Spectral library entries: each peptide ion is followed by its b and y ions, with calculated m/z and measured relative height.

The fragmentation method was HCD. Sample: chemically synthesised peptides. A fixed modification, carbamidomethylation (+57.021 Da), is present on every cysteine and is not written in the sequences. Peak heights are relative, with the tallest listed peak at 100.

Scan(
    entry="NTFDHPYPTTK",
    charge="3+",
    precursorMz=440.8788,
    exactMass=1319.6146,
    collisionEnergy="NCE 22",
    m_z=np.array([147.113, 216.098, 223.634, 248.160, 308.130, 349.208, 353.692, 363.166, 422.222, 438.188, 446.261, 478.193, 479.735, 553.269, 587.762, 603.793, 615.252, 706.377, 712.305, 843.436, 875.368, 958.463]),
    I=np.array([4.2, 18.2, 3.3, 2.1, 0.4, 2.0, 45.1, 0.8, 16.0, 0.3, 21.1, 0.4, 49.2, 100.0, 1.1, 40.6, 1.8, 15.4, 0.4, 0.7, 0.4, 0.3]),
    label=["y1", "b2", "y4++", "y2", "b5++", "y3", "y6++", "b3", "y7++", "b7++", "y4", "b4", "y8++", "y9++", "b10++", "y10++", "b5", "y6", "b6", "y7", "b7", "y8"]
)

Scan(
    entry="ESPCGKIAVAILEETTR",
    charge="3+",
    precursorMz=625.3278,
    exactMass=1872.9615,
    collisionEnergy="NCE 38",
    m_z=np.array([175.119, 217.082, 276.167, 374.695, 377.214, 471.739, 506.257, 507.258, 635.299, 748.384, 749.385, 772.366, 829.451, 843.403, 861.468, 932.505, 942.471, 1013.508, 1031.573, 1102.610, 1126.593, 1215.694, 1400.811]),
    I=np.array([22.8, 7.6, 8.0, 1.0, 25.3, 1.3, 52.1, 10.2, 92.6, 100.0, 29.7, 4.2, 1.2, 8.3, 33.2, 38.2, 1.6, 8.2, 9.4, 12.6, 1.1, 6.6, 3.3]),
    label=["y1", "b2", "y2", "y6++", "y3", "b9++", "y4", "b10++", "y5", "y6", "b14++", "b7", "y15++", "b8", "y7", "y8", "b9", "b10", "y9", "y10", "b11", "y11", "y13"]
)

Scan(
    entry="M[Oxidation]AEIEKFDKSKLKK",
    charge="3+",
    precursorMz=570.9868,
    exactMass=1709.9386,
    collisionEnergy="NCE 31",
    m_z=np.array([147.113, 219.080, 275.208, 302.213, 348.122, 366.261, 388.292, 423.774, 433.210, 461.206, 497.308, 516.387, 561.356, 590.249, 603.419, 625.877, 662.334, 682.419, 718.876, 731.514, 746.940, 782.459, 846.541, 980.439, 993.609, 1121.704]),
    I=np.array([40.5, 52.1, 15.7, 2.2, 27.9, 19.9, 7.0, 4.3, 3.7, 4.4, 12.2, 4.2, 23.7, 5.8, 20.6, 28.7, 5.3, 65.6, 10.7, 10.2, 100.0, 58.9, 8.2, 6.9, 10.5, 2.3]),
    label=["y1", "b2", "y2", "y5++", "b3", "y6++", "y3", "y7++", "b7++", "b4", "y8++", "y4", "y9++", "b5", "y5", "y10++", "b11++", "y11++", "b12++", "y6", "y12++", "y13++", "y7", "b8", "y8", "y9"]
)

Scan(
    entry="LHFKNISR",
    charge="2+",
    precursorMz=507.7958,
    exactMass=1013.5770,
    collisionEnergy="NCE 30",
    m_z=np.array([175.119, 251.150, 262.151, 398.219, 451.254, 489.278, 617.373, 764.441]),
    I=np.array([3.7, 57.2, 2.1, 14.4, 59.2, 9.8, 27.3, 100.0]),
    label=["y1", "b2", "y2", "b3", "y7++", "y4", "y5", "y6"]
)

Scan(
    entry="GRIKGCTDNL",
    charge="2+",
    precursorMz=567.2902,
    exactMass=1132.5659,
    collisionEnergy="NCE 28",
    m_z=np.array([132.102, 214.130, 246.145, 327.214, 361.172, 387.208, 444.721, 455.309, 462.219, 501.743, 512.330, 538.779, 672.361, 679.272, 773.409, 807.367, 888.436, 920.451, 1002.479]),
    I=np.array([5.9, 8.5, 23.6, 12.3, 4.0, 10.5, 100.0, 36.3, 8.7, 76.0, 7.7, 3.3, 13.3, 5.2, 14.4, 3.9, 58.6, 4.3, 7.5]),
    label=["y1", "b2", "y2", "b3", "y3", "b7++", "b8++", "b4", "y4", "b9++", "b5", "y9++", "b6", "y6", "b7", "y7", "b8", "y8", "b9"]
)

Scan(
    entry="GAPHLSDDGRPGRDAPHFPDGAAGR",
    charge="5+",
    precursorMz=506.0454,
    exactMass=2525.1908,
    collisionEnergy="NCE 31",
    m_z=np.array([129.066, 175.119, 226.119, 232.140, 303.178, 322.162, 363.178, 374.215, 395.696, 431.236, 476.262, 533.926, 546.263, 548.270, 578.624, 579.612, 616.966, 628.635, 643.316, 678.321, 684.319, 716.340, 722.014, 793.348, 868.914]),
    I=np.array([7.1, 8.9, 3.2, 5.2, 13.2, 100.0, 3.8, 5.6, 10.6, 44.2, 6.6, 6.4, 51.8, 5.9, 10.4, 33.4, 5.3, 10.7, 60.3, 6.6, 8.0, 6.4, 6.4, 7.2, 6.7]),
    label=["b2", "y1", "b3", "y2", "y3", "y7++", "b4", "y4", "y8++", "y5", "b5", "b16+++", "y6", "y11++", "y17+++", "b17+++", "y18+++", "b18+++", "y7", "b7", "y20+++", "b14++", "y21+++", "b8", "b17++"]
)

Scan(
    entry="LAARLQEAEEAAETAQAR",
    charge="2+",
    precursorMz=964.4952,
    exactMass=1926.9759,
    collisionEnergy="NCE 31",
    m_z=np.array([175.119, 185.128, 246.156, 374.215, 412.267, 445.252, 525.351, 546.299, 591.809, 675.342, 742.373, 746.379, 782.452, 817.416, 836.916, 872.435, 946.459, 982.532, 1075.501, 1111.574, 1146.539, 1182.611, 1253.648, 1275.581, 1382.691, 1403.640, 1516.724, 1554.776, 1753.871]),
    I=np.array([90.7, 29.8, 14.8, 16.4, 39.8, 18.6, 17.2, 100.0, 22.6, 12.6, 13.9, 24.0, 43.6, 70.2, 13.4, 19.9, 66.8, 50.0, 35.5, 56.8, 86.8, 20.8, 21.1, 53.3, 80.9, 40.2, 43.7, 20.7, 31.3]),
    label=["y1", "b2", "y2", "y3", "b4", "y4", "b5", "y5", "b11++", "y6", "b14++", "y7", "b7", "y8", "y15++", "y16++", "y9", "b9", "y10", "b10", "y11", "b11", "b12", "y12", "b13", "y13", "y14", "b15", "b17"]
)

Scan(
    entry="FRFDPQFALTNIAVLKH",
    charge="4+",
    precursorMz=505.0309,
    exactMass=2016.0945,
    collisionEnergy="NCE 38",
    m_z=np.array([156.077, 283.640, 284.172, 304.177, 332.166, 396.195, 397.256, 397.748, 448.272, 451.245, 469.730, 496.324, 504.814, 540.332, 566.272, 567.361, 663.325, 680.445, 791.383, 794.488, 895.536, 1009.489]),
    I=np.array([100.0, 9.3, 11.1, 9.5, 3.3, 5.4, 13.2, 2.7, 6.5, 4.4, 2.1, 10.2, 5.0, 3.0, 98.2, 19.6, 5.9, 4.2, 23.1, 8.2, 8.0, 1.8]),
    label=["y1", "b4++", "y2", "b2", "b5++", "b6++", "y3", "y7++", "y8++", "b3", "b7++", "y4", "y9++", "y10++", "b4", "y5", "b5", "y6", "b6", "y7", "y8", "b8"]
)

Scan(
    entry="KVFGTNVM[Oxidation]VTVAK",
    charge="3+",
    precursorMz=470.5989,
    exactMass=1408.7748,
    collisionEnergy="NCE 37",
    m_z=np.array([147.113, 218.150, 228.171, 317.218, 375.239, 418.266, 432.261, 447.231, 517.334, 533.308, 647.351, 664.370, 746.420, 763.438, 893.455]),
    I=np.array([51.5, 100.0, 14.5, 40.9, 7.3, 72.3, 7.3, 6.2, 70.9, 19.1, 76.4, 47.2, 31.0, 5.2, 4.5]),
    label=["y1", "y2", "b2", "y3", "b3", "y4", "b4", "b8++", "y5", "b5", "b6", "y6", "b7", "y7", "b8"]
)

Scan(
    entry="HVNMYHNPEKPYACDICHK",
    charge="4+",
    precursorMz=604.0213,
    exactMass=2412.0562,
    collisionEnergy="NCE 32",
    m_z=np.array([147.113, 237.135, 284.172, 351.178, 391.674, 416.676, 444.202, 448.695, 452.194, 482.218, 504.235, 506.567, 527.914, 557.286, 561.743, 582.252, 619.600, 625.790, 645.281, 646.300, 672.313, 710.821, 726.317, 759.340, 759.347, 782.340, 791.367, 816.369, 832.344, 884.898, 896.383, 903.381, 928.896, 985.438, 1066.444, 1163.497]),
    I=np.array([28.6, 39.4, 14.0, 9.8, 75.1, 4.6, 18.5, 100.0, 3.9, 28.0, 4.2, 12.0, 4.3, 16.0, 10.1, 30.2, 18.6, 9.0, 73.2, 42.4, 15.4, 10.3, 10.9, 90.8, 90.8, 19.7, 9.5, 21.6, 27.2, 4.5, 12.7, 20.8, 3.7, 4.2, 12.6, 49.0]),
    label=["y1", "b2", "y2", "b3", "b6++", "y6++", "y3", "b7++", "y7++", "b4", "b12+++", "y12+++", "b13+++", "y4", "b9++", "y9++", "b15+++", "b10++", "b5", "y10++", "y5", "y11++", "y17+++", "y18+++", "y12++", "b6", "b13++", "y13++", "y6", "y14++", "b7", "y7", "b15++", "b16++", "y8", "y9"]
)

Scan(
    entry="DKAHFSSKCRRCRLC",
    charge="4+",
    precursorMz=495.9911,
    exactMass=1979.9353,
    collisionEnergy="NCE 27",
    m_z=np.array([179.048, 244.129, 315.166, 452.225, 461.557, 510.580, 556.266, 579.945, 622.643, 691.832, 765.366]),
    I=np.array([6.6, 5.4, 3.4, 1.7, 1.1, 10.0, 33.0, 100.0, 1.7, 1.2, 1.5]),
    label=["y1", "b2", "b3", "b4", "y10+++", "y11+++", "y12+++", "y13+++", "y14+++", "y10++", "y11++"]
)